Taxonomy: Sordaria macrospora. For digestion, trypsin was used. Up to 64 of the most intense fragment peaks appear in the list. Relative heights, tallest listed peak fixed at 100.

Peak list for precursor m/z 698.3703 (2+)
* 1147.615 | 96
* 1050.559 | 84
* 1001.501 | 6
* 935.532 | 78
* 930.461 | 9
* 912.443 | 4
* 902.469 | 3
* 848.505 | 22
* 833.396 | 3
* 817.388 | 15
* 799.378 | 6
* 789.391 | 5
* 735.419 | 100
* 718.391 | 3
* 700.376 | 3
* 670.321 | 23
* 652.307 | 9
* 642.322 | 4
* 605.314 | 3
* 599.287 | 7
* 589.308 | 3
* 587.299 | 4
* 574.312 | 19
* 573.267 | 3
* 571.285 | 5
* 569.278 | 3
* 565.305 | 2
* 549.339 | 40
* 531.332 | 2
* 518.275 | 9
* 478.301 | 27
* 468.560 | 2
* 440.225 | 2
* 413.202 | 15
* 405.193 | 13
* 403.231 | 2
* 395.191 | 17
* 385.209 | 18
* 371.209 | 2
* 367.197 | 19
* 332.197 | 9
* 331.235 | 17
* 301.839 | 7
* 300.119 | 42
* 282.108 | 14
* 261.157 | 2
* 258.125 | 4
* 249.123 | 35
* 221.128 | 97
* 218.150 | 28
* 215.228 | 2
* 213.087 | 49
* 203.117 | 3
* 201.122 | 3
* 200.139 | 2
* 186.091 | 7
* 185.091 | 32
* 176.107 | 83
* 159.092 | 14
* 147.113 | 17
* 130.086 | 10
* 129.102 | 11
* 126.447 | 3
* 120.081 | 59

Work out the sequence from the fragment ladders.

The precursor at m/z 698.3703 with charge 2+ has a neutral mass of 1394.726 Da.

From a start of water plus a proton (19.018), the y ions read from the C-terminal end:
y1 147.113: +128.095 = K
y2 218.150: +71.037 = A
y3 331.235: +113.085 = L/I
y4 478.301: +147.066 = F
y5 549.339: +71.038 = A
y6 735.419: +186.080 = W
y7 848.505: +113.086 = L/I
y8 935.532: +87.027 = S
y9 1050.559: +115.027 = D
y10 1147.615: +97.056 = P
MH+ exceeds the last y ion by 248.12, corresponding to possibly F + T

Together the steps give [248.12 Da]PDSLWAFLAK, with each open stretch written as its mass. Mass does not tell L from I, so L stands for either.

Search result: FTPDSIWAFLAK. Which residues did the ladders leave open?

- FT: calculated 248.116, observed 248.12
Peptide mass: 1394.723 Da (calculated).

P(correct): 99%
Peak labels:
m/z 120.081: Imm-F
m/z 129.102: y1-H2O
m/z 130.086: y1-NH3
m/z 147.113: y1
m/z 159.092: Imm-W
m/z 185.091: internal-PD-CO
m/z 200.139: y2-H2O
m/z 201.122: y2-NH3
m/z 213.087: internal-PD
m/z 218.150: y2
m/z 221.128: a2
m/z 249.123: b2
m/z 258.125: internal-WA
m/z 282.108: internal-PDS-H2O
m/z 300.119: internal-PDS
m/z 331.235: y3
m/z 332.197: internal-AFL
m/z 371.209: internal-IWA
m/z 403.231: internal-AFLA
m/z 405.193: internal-WAF
m/z 413.202: internal-PDSI
m/z 478.301: y4
m/z 518.275: internal-IWAF
m/z 549.339: y5
m/z 565.305: y10-H2O++
m/z 574.312: y10++
m/z 670.321: internal-PDSIWA
m/z 718.391: y6-NH3
m/z 735.419: y6
m/z 848.505: y7
m/z 935.532: y8
m/z 1050.559: y9
m/z 1147.615: y10